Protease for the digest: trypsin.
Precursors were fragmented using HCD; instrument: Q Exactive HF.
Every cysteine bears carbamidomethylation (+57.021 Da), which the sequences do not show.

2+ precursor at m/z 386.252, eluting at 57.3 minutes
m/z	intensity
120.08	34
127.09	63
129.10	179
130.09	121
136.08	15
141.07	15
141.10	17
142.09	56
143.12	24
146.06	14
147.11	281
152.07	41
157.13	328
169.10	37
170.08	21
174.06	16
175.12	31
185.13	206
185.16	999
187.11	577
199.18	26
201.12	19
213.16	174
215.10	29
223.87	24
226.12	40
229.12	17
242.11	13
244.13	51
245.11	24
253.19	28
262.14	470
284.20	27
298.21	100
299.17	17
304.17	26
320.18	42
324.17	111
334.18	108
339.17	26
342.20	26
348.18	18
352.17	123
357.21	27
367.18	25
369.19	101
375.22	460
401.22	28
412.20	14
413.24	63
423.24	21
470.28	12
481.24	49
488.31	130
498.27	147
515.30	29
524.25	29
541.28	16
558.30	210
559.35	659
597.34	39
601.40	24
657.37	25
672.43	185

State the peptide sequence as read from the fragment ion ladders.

At charge 2+, a precursor m/z of 386.252 gives a neutral mass of 770.489 Da.

y-ion series, C-terminus onward, starting at 19.018 (water plus a proton):
y1 147.11: +128.09 = K
y2 262.14: +115.03 = D
y3 375.22: +113.08 = L/I
y4 488.31: +113.09 = L/I
y5 559.35: +71.04 = A
y6 672.43: +113.08 = L/I
Difference between MH+ and the last y ion: 99.07 = V

b ions read from the N-terminal end; the starting point is a proton (1.007):
b2 213.16: +212.15 = a gap consistent with L/I + V
b3 284.20: +71.04 = A

The assignment is VIAILDK, and calculation gives its mass as 770.490 Da. Telling L from I takes more than these masses.

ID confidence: 98%
Matched peaks: {"129.10": "y1-H2O+", "130.09": "y1-NH3+", "147.11": "y1+", "157.13": "internal-IA-CO", "185.13": "internal-IA", "185.16": "a2+", "201.12": "internal-LD-CO", "213.16": "b2+", "229.12": "internal-LD", "244.13": "y2-H2O+", "245.11": "y2-NH3+", "262.14": "y2+", "284.20": "b3+", "298.21": "internal-IAI", "342.20": "internal-ILD", "357.21": "y3-H2O+", "375.22": "y3+", "413.24": "internal-AILD", "488.31": "y4+", "559.35": "y5+", "672.43": "y6+"}